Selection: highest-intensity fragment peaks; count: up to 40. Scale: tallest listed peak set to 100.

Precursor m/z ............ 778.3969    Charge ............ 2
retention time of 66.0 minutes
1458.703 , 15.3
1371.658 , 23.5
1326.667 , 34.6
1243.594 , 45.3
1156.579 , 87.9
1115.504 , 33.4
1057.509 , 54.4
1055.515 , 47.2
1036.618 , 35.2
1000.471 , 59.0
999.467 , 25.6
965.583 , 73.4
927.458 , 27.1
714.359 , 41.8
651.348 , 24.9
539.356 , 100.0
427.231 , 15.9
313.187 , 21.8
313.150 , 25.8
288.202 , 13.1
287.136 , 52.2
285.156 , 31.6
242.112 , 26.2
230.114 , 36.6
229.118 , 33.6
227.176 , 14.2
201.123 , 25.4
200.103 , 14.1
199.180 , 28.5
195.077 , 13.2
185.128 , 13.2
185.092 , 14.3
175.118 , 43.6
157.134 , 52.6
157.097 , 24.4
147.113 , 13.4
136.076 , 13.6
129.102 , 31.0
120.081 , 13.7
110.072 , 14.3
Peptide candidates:
#1 TQGIVGNNFSSYIR, probability 0.99
Modifications: none; Monoisotopic mass: 1554.7791 Da; Intensity explained: 31%; Bonds covered: 7 of 13; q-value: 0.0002; Precursor neutral mass: 1554.779 Da; Residues whose order the peaks leave open: T1-Q2, N7-Y12
Marked peaks:
1458.703 , 15.3 = none
1371.658 , 23.5 = none
1326.667 , 34.6 = y12
1243.594 , 45.3 = none
1156.579 , 87.9 = y10
1115.504 , 33.4 = none
1057.509 , 54.4 = y9
1055.515 , 47.2 = none
1036.618 , 35.2 = none
1000.471 , 59.0 = y8
999.467 , 25.6 = none
965.583 , 73.4 = none
927.458 , 27.1 = none
714.359 , 41.8 = none
651.348 , 24.9 = none
539.356 , 100.0 = none
427.231 , 15.9 = none
313.187 , 21.8 = none
313.150 , 25.8 = none
288.202 , 13.1 = y2
287.136 , 52.2 = b3
285.156 , 31.6 = none
242.112 , 26.2 = none
230.114 , 36.6 = b2
229.118 , 33.6 = none
227.176 , 14.2 = none
201.123 , 25.4 = none
200.103 , 14.1 = none
199.180 , 28.5 = none
195.077 , 13.2 = none
185.128 , 13.2 = none
185.092 , 14.3 = none
175.118 , 43.6 = y1
157.134 , 52.6 = none
157.097 , 24.4 = none
147.113 , 13.4 = none
136.076 , 13.6 = immonium Y
129.102 , 31.0 = none
120.081 , 13.7 = immonium F
110.072 , 14.3 = none
Probably mixed in: LAQEADLDLVEVAPNSKPPVVK, 3+, precursor 778.10. Ions: y1 147.113, b2 185.128, b3 313.187, y5 539.356, y9 965.583, y10 1036.618

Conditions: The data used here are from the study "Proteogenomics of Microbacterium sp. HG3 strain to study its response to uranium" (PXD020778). The analysed material came from Microbacterium sp. enzyme=trypsin. Note that the instrument was Q Exactive HF.